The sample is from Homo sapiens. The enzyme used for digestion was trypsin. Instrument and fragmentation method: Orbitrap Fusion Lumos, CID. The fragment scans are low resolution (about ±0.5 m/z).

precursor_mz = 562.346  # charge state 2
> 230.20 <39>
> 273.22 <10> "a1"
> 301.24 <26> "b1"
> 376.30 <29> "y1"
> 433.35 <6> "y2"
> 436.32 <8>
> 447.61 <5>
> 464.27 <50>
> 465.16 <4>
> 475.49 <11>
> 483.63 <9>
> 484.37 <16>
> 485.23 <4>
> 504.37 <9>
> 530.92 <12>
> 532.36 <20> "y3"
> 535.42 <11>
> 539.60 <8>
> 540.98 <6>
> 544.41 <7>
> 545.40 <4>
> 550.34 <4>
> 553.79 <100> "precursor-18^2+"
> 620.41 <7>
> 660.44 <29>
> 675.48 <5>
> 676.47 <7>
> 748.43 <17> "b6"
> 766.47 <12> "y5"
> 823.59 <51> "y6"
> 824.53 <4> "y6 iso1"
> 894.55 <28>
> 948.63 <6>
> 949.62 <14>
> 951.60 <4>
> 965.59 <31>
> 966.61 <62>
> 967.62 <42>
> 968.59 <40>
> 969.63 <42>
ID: (tmt)-AGSFVGK(tmt) (highly likely, 95%)
Molecular formula: C46[13C]8H88N10[15N]2O13 | Calculated mass: 1122.6803 Da | Bonds covered: 5 of 6 | Measured neutral mass: 1122.677 Da